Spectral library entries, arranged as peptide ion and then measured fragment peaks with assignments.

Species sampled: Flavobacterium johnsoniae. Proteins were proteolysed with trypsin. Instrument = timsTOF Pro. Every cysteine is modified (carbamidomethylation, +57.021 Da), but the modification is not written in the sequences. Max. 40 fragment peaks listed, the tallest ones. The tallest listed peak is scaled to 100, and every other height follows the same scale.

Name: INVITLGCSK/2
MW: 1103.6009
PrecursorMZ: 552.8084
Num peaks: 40
217.082 7
228.133 17 b2
229.131 7
282.179 19
282.187 11
286.164 7
305.087 7
307.654 9
327.202 7 b3
327.747 7
395.273 14
411.230 7
451.193 36 y4
451.268 7
454.223 9
463.173 7
464.288 8
478.244 7
479.228 8
493.764 7
495.730 7
504.740 9
513.727 8
535.282 12
541.333 7 b5
564.278 28 y5
567.285 8
577.306 8
636.410 9 b6-H2O
637.297 7
648.588 7
650.355 7
665.327 100 y6
670.277 7
778.413 79 y7
807.340 7
833.450 9
877.480 59 y8
892.469 8
991.525 32 y9
Reliability: 99%

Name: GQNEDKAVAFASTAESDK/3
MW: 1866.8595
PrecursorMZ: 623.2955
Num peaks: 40
213.085 12
278.145 13
326.152 12
446.705 14
478.220 13 y4
481.219 22
487.219 20
517.243 13
520.218 16
529.247 12
534.666 14
549.248 30 y5
564.792 13
566.770 13
569.548 15
584.262 12
590.961 15
601.288 16
608.309 18
619.569 17
650.299 100 y6
657.313 15
670.026 26
707.379 16
709.286 17
712.365 19
737.332 84 y7
743.331 24 b7
746.885 13
778.414 34
790.354 27 y8-H2O
808.368 55 y8
844.416 14
896.406 15 b9-NH3
913.436 67 b9
941.471 14
955.438 32 y9
990.452 13
1026.463 20 y10
1682.799 67 y16
Reliability: 99%

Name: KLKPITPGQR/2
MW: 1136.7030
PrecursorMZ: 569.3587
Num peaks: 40
242.184 3 b2
249.108 1
252.106 2
266.124 1
272.148 1
365.144 2
370.279 6 b3
406.213 1
432.222 1
436.291 2
440.768 1
457.254 2 y4
467.758 2
503.275 1
506.231 1
510.748 1
522.250 1
526.743 2
549.706 1
558.293 1 y5
560.288 3
560.792 4
560.848 2 p-NH3++
561.208 1
605.239 2
608.297 1
671.383 8 y6
681.469 2 b6
724.407 5
735.340 2
750.420 1 y7-H2O
758.402 1
768.437 38 y7
768.477 1
772.350 2
872.457 1
874.473 1
896.523 12 y8
1005.543 1
1137.710 100 p
Reliability: 99%